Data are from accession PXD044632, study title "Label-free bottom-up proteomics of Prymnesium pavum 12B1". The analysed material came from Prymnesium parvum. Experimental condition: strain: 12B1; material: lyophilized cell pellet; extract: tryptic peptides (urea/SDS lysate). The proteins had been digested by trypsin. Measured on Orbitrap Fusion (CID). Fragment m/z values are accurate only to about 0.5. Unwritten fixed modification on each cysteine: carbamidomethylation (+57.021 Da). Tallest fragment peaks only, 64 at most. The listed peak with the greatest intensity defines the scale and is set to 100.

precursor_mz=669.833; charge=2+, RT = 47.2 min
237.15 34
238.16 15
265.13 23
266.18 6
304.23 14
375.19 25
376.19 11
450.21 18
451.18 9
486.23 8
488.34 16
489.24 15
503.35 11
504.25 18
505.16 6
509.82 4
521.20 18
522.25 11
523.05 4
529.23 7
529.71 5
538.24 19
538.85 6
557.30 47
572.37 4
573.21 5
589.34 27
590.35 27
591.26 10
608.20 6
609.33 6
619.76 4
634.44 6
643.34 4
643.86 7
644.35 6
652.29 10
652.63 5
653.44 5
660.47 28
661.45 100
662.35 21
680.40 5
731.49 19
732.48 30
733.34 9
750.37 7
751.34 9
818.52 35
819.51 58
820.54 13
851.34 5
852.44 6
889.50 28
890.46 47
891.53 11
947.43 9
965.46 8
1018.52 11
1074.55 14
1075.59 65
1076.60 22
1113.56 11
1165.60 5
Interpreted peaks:
m/z 304.23: y2
m/z 375.19: y3
m/z 488.34: y4
m/z 589.34: y5
m/z 660.47: y6
m/z 731.49: y7
m/z 818.52: y8
m/z 889.50: y9
m/z 1074.55: y11
m/z 265.13: b2
m/z 450.21: b4
m/z 521.20: b5
m/z 608.20: b6
m/z 750.37: b8
m/z 851.34: b9
m/z 572.37: y5-NH3
m/z 643.34: y6-NH3
m/z 503.35: b5-H2O
m/z 504.25: b5-NH3
m/z 590.35: b6-H2O
m/z 947.43: b10-NH3
m/z 1018.52: b11-NH3
m/z 237.15: a2
m/z 505.16: b5-NH3 isotope
Matches:
1. TYGQASAATLAER: 99%
Modified residues: none | Intensity explained: 38% | Bond coverage: 9 of 12 | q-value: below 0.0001 | Organism: Prymnesium parvum | Neutral mass: 1337.651 Da